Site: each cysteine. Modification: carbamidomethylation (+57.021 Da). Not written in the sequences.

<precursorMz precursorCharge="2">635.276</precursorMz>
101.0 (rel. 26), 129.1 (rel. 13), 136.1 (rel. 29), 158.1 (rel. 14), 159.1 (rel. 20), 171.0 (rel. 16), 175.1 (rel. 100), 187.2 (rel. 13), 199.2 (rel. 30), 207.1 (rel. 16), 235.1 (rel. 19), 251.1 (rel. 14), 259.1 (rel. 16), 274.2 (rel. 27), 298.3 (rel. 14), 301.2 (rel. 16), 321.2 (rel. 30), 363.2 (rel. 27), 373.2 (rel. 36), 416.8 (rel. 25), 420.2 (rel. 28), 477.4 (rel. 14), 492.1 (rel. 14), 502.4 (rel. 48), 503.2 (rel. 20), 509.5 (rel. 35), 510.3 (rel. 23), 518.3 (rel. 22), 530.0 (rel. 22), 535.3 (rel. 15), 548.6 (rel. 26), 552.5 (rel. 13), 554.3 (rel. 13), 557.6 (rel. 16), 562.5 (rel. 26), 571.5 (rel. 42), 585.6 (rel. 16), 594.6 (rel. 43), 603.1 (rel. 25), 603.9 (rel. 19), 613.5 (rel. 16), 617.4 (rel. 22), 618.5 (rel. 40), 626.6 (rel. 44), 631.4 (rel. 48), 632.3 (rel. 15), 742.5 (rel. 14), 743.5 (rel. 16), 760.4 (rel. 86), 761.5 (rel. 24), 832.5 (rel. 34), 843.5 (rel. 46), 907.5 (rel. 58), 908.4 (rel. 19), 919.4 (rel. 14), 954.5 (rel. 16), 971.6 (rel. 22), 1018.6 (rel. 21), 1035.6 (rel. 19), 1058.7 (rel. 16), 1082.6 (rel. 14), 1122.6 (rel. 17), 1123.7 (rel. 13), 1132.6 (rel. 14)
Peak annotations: y1 = 175.1, y6 = 760.4, y7 = 907.5, y4 = 502.4, y5 = 631.4, precursor-18(2+) = 626.6, y3 = 373.2, y2 = 274.2, b3 = 363.2, y6 M+1 = 761.5, y8(2+) = 518.3, y4 M+1 = 503.2, y7 M+1 = 908.4, b2 = 235.1, y8 = 1035.6, y9 = 1122.6, a2 = 207.1, y5 M+1 = 632.3, b4-18 = 492.1, y1-17 = 158.1, y9 M+1 = 1123.7
Proposed sequence: M(+15.99)SQM(+15.99)EEEVVR
Chance of being right: 0.99
PTMs: oxidation on M1 and oxidation on M4 | Molecular formula: C49H84N14O21S2 | Calculated mass: 1268.5377 Da | Share of listed intensity explained: 42% | Bonds covered: 9 of 9 | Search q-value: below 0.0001 | Organism: Toxoplasma gondii

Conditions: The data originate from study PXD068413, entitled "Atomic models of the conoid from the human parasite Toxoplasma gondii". Taxonomy: Toxoplasma gondii. Proteolysis: trypsin. The mass spectrometer used for acquisition was Orbitrap Eclipse. Fragment tolerance: 0.5 m/z.